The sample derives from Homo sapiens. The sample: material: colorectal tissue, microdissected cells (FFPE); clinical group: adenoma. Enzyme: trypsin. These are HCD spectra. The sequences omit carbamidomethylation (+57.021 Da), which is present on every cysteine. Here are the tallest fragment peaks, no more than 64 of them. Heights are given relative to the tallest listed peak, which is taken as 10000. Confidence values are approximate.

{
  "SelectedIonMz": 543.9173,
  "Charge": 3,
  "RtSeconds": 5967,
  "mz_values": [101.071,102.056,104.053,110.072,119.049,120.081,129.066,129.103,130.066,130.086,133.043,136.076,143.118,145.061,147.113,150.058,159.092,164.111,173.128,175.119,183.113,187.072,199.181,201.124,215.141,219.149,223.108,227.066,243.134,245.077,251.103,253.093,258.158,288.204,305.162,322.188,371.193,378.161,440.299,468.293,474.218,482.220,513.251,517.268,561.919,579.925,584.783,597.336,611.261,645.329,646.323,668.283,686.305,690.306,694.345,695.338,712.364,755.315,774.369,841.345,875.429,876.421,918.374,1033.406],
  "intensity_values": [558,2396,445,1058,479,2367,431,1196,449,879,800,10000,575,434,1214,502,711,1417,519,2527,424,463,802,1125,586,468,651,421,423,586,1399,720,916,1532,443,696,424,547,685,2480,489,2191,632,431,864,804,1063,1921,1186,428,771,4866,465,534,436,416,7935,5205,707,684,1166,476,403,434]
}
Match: RTPLEDYSGECFR (0.99)
Chemical formula: C69H104N20O24S; Calculated monoisotopic mass: 1628.7253 Da; Precursor error: +2.9 ppm; Explained intensity: 69%; Protein match: Probable ATP-dependent RNA helicase DHX37 (DHX37, Q8IY37)
Assignments: y1 (175.119); y2 (322.188); y3 (482.220); y4 (611.261); y5 (668.283); y6 (755.315); y6++ (378.161); y7 (918.374); y8 (1033.406); b2 (258.158); b4 (468.293); b5 (597.336); b6 (712.364); b7 (875.429); y2-NH3 (305.162); b6-NH3 (695.338); a4 (440.299); SG internal (145.061); GE internal (187.072); LE-CO internal (215.141); YS-CO internal (223.108); ED-H2O internal (227.066); LE internal (243.134); ED internal (245.077); YS internal (251.103); immonium E (102.056); immonium F (120.081); immonium C(cam) (133.043); immonium Y (136.076)